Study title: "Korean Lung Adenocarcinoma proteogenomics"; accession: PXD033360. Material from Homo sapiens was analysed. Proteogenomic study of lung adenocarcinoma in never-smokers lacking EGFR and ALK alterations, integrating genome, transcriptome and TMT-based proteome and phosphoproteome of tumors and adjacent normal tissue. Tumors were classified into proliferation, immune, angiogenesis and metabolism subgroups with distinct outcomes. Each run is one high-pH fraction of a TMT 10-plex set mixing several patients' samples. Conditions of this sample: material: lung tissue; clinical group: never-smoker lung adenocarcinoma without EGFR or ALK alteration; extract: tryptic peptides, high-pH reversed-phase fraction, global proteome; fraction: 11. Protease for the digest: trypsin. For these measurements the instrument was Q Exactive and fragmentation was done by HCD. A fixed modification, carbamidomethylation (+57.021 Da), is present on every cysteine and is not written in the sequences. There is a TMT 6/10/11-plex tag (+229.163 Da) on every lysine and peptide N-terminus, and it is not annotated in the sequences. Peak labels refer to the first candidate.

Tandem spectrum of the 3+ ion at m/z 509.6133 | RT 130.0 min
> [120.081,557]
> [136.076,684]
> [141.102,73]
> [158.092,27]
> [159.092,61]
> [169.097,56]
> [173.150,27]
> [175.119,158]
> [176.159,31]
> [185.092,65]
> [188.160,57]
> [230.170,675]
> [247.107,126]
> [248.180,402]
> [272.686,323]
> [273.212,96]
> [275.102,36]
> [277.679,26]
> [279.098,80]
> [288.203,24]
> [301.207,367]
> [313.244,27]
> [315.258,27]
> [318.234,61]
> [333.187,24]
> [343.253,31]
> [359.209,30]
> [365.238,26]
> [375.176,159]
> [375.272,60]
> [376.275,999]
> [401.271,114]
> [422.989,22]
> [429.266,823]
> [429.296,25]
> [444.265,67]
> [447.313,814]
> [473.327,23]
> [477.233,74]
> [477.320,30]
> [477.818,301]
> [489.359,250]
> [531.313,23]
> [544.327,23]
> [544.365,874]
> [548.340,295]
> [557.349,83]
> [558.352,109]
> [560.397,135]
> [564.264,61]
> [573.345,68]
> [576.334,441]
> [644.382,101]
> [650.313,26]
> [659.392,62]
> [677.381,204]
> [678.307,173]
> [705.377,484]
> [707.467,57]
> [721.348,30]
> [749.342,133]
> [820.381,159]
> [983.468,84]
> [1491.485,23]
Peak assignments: y1 = 376.275; y3 = 544.365; b2 = 429.266; y2 = 447.313; imm(Y) = 136.076; whole tag = 230.170; imm(F) = 120.081; b4 = 705.377; b3 = 576.334; b1 = 301.207; y3++ = 272.686; a3 = 548.340; a4 = 677.381; a2 = 401.271; a1 = 273.212; b6 = 983.468; internal YD = 279.098; internal PA-CO = 141.102; y4 = 659.392; internal PA = 169.097
Peptide: AQFEYDPAK
How sure: confident
Theoretical neutral mass: 1525.8182 Da | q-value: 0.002 | From protein: Peripheral plasma membrane protein CASK (CASK, O14936) | Taxon: Homo sapiens | Order not fixed by the main ion series: none